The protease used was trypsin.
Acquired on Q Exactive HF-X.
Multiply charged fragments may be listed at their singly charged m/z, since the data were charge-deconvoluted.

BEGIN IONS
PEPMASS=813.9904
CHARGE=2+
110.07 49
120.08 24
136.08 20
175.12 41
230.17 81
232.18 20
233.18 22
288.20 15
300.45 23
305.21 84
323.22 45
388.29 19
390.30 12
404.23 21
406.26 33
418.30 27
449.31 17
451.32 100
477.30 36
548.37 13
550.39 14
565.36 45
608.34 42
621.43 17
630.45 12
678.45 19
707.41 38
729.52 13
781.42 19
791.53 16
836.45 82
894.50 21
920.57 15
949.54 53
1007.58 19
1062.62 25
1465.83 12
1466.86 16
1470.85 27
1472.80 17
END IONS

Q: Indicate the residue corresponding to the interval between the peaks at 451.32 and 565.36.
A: The separation is 114.04, consistent with asparagine (N) at residue mass 114.04.

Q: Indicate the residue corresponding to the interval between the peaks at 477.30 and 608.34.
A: They sit 131.04 apart, and that matches methionine (M) (residue mass 131.04).

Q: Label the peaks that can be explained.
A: 451.32 = y1, 565.36 = y2, 678.45 = y3, 791.53 = y4, 920.57 = y5, 406.26 = b1, 477.30 = b2, 608.34 = b3, 707.41 = b4, 836.45 = b5, 949.54 = b6, 1062.62 = b7, 449.31 = a2, 305.21 = intact tag

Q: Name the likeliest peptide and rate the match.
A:
- [TMTpro]-TAMVELINK[TMTpro], 0.99